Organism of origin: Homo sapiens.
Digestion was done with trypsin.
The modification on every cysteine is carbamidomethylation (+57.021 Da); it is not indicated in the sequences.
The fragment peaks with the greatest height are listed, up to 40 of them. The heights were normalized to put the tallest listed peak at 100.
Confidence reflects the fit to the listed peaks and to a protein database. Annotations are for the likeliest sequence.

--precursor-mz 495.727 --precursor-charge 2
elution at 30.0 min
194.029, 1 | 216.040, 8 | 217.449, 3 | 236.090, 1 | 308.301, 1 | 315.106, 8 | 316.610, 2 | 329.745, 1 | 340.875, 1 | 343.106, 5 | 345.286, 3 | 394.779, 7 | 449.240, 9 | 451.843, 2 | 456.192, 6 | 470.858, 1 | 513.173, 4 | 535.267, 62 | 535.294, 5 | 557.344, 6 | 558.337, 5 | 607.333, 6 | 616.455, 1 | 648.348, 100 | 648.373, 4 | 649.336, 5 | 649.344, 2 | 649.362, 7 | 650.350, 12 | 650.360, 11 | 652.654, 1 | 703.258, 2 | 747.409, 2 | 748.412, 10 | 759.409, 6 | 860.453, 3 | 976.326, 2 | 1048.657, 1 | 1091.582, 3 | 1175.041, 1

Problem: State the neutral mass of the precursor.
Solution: Applying (m/z − 1.00728) × 2 yields 989.439 Da.

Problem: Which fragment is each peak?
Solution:
y4	535.267
y5 +L	648.348
y6 +V	747.409
b2 +Y(ph)V	343.106
b3 +L	456.192
b5 +SC	703.258
a1	216.040
a2	315.106

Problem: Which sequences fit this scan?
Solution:
1) Y(ph)VLSCLR - 95%

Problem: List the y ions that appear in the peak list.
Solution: y4, y5 and y6.